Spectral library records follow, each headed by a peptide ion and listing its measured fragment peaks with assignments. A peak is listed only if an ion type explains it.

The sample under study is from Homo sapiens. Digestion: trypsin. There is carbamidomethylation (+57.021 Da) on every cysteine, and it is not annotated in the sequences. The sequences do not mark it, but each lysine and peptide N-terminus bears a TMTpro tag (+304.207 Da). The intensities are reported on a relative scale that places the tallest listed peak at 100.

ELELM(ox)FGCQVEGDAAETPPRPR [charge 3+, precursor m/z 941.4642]
101.071 [8] [imm Q]
120.081 [46] [imm F]
143.081 [11] [int AA]
175.119 [19] [y1]
218.059 [15] [int GC]
243.134 [9] [int LE]
272.172 [32] [y2]
289.096 [12] [int CQ]
305.215 [10] [intact tag]
406.263 [12] [a1]
434.257 [52] [b1]
508.300 [10] [y4-NH3]
547.344 [19] [b2]
605.352 [45] [y5-NH3]
622.378 [92] [y5]
676.384 [73] [b3]
706.401 [14] [y6-NH3]
723.425 [44] [y6]
761.474 [9] [a4]
789.467 [66] [b4]
872.505 [43] [b5-CH4SO]
936.503 [38] [b5]
977.520 [13] [y9-NH3]
994.542 [100] [y9]
1076.595 [16] [b7-CH4SO]
1149.568 [13] [y11-NH3]
1166.589 [31] [y11]
1278.613 [14] [y12-NH3]
Probability: 0.99